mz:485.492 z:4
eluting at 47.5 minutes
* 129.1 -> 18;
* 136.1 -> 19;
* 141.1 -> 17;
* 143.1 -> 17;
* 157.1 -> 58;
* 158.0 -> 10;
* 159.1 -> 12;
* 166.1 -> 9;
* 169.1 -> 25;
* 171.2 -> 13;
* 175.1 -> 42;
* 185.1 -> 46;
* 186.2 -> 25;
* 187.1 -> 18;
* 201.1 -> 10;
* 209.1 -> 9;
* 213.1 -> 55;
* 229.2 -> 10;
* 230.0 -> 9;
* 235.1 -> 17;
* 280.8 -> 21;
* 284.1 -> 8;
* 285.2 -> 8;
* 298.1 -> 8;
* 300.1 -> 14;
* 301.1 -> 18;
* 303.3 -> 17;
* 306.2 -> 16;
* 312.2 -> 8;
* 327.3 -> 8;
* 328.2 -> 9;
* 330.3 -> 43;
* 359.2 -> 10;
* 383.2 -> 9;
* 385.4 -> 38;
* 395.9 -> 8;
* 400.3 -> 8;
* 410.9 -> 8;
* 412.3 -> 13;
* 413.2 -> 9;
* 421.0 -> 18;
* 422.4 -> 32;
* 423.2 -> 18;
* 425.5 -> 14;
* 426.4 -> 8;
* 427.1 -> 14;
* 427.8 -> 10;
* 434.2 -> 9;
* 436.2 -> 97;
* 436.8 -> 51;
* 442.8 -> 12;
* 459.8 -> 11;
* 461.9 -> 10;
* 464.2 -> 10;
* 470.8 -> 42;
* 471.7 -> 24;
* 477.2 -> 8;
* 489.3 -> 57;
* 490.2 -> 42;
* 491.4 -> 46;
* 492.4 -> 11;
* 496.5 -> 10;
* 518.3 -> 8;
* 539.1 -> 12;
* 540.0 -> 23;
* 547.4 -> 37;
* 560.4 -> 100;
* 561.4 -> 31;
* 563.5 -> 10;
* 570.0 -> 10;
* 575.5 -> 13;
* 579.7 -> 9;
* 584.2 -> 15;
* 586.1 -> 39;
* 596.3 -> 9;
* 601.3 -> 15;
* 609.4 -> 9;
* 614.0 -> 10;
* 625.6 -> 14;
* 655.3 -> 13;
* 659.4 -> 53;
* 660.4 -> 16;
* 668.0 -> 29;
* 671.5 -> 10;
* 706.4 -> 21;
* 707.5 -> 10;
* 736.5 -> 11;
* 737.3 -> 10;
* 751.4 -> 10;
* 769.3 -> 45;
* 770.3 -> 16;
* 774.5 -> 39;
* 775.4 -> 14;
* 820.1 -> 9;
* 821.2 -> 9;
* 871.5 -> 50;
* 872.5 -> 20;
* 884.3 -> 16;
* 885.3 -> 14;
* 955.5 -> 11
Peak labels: y1 175.1; y3 489.3; y4 560.4; y5 659.4; y6 774.5; y7 871.5; y7^2+ 436.2; y11^2+ 668.0; y12^2+ 736.5; y12^3+ 491.4; y14^3+ 547.4; b2 185.1; b3 300.1; b9^2+ 477.2; y2-H2O 285.2; y1-H2O or a2 157.1; y2 or b6^2+ 303.3; immonium Y 136.1; immonium W 159.1; y4 iso1 561.4; y5 iso1 660.4; y6 iso1 775.4; y7 iso1 872.5
Peptide: LADPAHYANDPDVAWKR 99%
Formula: C87H127N25O26
Theoretical neutral mass: 1937.9384 Da
Matched intensity: 40%
Bond coverage: 11 of 16
Protein match: Ribonuclease D (rnd, A0ABU5LL19)
Protein positions: 189-205
Measured neutral mass: 1937.939 Da

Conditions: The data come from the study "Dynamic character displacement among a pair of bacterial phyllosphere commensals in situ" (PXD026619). Species listed for the study: Rhizobium sp. Leaf68 and Sphingomonas sp. Leaf257. Cell pellets lysed in urea with sonication, reduced, alkylated, trypsin digested, C18 desalted; analysed by nanoUPLC on Orbitrap Fusion Tribrid, 3% ACN/0.1% FA resolubilization. The protein sample was treated with trypsin for digestion. Acquired on Orbitrap Fusion with HCD. Fragment m/z values are accurate only to about 0.5.